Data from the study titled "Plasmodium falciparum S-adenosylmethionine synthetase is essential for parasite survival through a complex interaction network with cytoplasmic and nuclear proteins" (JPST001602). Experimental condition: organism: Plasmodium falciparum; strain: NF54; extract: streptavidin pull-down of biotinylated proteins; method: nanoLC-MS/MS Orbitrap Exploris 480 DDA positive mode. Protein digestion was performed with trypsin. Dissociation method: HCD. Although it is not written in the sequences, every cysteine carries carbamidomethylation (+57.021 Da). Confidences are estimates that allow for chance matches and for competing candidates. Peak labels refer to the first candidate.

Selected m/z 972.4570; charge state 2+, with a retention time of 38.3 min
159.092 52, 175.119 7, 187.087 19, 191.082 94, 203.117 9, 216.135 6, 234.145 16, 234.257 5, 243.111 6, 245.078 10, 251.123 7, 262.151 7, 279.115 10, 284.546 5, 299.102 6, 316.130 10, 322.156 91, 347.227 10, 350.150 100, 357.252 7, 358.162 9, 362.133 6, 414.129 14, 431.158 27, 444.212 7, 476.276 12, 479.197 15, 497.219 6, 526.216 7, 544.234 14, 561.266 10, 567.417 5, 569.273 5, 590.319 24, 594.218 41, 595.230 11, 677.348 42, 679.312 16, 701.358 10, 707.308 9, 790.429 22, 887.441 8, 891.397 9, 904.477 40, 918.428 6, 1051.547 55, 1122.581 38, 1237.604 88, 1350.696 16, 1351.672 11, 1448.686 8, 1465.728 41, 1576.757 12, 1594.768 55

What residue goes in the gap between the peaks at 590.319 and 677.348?
A residue mass of 87.032, that of serine (S), matches the observed gap of 87.029.

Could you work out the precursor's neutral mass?
1942.899 Da, where the mass equals 2 times (m/z − 1.00728).

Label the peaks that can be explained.
234.145 [y2] | 347.227 [y3] | 476.276 [y4] | 590.319 [y5] | 677.348 [y6] | 790.429 [y7] | 904.477 [y8] | 1051.547 [y9] | 1122.581 [y10] | 1237.604 [y11] | 1350.696 [y12] | 1465.728 [y13] | 1594.768 [y14] | 350.150 [b2] | 479.197 [b3] | 594.218 [b4] | 707.308 [b5] | 216.135 [y2-H2O] | 887.441 [y8-NH3] | 1448.686 [y13-NH3] | 1576.757 [y14-H2O] | 322.156 [a2] | 679.312 [a5] | 245.078 [internal ED] | 316.130 [internal WE] | 358.162 [internal EDI] | 431.158 [internal WED] | 444.212 [internal LSNE] | 159.092 [W immonium]

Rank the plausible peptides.
YWEDIDAFNLSNELSK (almost certain, 99%)

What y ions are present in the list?
y2, y3, y4, y5, y6, y7, y8, y9, y10, y11, y12, y13 and y14.

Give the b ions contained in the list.
b2, b3, b4 and b5.

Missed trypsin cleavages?
No missed sites.